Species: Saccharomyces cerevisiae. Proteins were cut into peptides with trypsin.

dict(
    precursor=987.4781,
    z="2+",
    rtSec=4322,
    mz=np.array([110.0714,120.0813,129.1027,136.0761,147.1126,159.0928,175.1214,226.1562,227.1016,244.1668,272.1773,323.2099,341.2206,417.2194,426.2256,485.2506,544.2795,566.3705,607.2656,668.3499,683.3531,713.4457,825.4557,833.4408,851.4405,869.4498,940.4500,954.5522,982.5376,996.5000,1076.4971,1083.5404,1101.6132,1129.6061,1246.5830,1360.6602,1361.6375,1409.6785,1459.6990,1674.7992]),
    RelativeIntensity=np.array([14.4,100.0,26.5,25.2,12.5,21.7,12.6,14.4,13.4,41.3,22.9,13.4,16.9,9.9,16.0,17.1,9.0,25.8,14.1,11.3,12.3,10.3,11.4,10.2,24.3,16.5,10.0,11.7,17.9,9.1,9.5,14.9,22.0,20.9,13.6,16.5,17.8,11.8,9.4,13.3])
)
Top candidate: WLTGGVNYSYLLSTEDR, 0.90
Modifications: none
Elemental formula: C89H132N22O29
Calculated monoisotopic mass: 1972.9531 Da
Error: -5.8 ppm
Share of listed intensity explained: 25%
Protein match: Hydroxyacylglutathione hydrolase, mitochondrial (GLO4, Q12320)
Peaks accounted for: Y immonium 136.0761; W immonium 159.0928; y_1 175.1214; a_2 272.1773; y_5 607.2656; y_7 833.4408; y_8 996.5000; y_9 1083.5404; y_10 1246.5830; y_11 1360.6602; y_12 1459.6990; y_15 1674.7992